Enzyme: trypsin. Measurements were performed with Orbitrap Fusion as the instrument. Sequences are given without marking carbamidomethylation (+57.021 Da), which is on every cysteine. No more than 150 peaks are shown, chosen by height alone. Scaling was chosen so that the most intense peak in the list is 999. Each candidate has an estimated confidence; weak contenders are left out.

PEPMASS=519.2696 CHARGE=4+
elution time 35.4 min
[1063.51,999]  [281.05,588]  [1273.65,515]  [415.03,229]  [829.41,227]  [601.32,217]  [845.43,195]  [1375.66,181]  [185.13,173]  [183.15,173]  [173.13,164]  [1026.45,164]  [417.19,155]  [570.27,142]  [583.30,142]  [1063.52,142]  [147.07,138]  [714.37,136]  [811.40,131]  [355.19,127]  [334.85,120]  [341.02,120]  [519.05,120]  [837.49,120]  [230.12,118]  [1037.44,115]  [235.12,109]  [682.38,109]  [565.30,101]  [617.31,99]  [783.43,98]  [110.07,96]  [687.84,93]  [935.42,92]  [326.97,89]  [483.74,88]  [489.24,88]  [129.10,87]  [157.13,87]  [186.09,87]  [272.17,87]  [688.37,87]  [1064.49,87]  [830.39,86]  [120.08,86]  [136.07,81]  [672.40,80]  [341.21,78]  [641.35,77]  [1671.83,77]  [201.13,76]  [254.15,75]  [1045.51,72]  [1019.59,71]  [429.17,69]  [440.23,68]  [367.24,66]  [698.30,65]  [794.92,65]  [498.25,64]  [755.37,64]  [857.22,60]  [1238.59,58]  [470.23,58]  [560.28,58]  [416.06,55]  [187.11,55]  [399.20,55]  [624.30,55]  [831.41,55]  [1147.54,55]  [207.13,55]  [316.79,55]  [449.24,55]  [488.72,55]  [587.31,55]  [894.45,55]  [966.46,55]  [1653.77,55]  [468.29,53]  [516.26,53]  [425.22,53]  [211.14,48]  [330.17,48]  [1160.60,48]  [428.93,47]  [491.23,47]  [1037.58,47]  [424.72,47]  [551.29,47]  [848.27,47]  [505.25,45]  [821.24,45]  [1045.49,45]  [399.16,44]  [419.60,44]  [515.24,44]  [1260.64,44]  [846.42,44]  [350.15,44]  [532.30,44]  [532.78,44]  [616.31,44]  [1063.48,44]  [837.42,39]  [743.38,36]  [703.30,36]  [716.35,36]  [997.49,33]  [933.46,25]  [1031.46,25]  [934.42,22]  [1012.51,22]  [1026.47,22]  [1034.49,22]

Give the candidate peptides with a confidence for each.
IASITDVTPIPHN(+0.98)GCRPPK (99%)

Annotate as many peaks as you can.
imm. H (110.07), y1-18 (129.10), a2 (157.13), b2 (185.13), b3-18 (254.15), int(ITD) (330.17), y3 (341.21), b4-18 (367.24), y11^3 (425.22), y8^2 (483.74), int(PIPHN(+0.98)) (560.28), b6-18 (583.30), b6 (601.32), int(PIPHN(+0.98)G) (617.31), b7-18 (682.38), y12^2 (687.84), y6 (714.37), b8-18 (783.43), y7 (829.41), y15^2 (845.43), y8 (966.46), y9 (1063.51), y11 (1273.65), y15-18 (1671.83)

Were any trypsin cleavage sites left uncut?
It has none.

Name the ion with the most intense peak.
The m/z 1063.51 peak is y9, meaning the last 9 residues (PHNGCRPPK), charge 1+.

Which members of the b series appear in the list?
b2 and b6.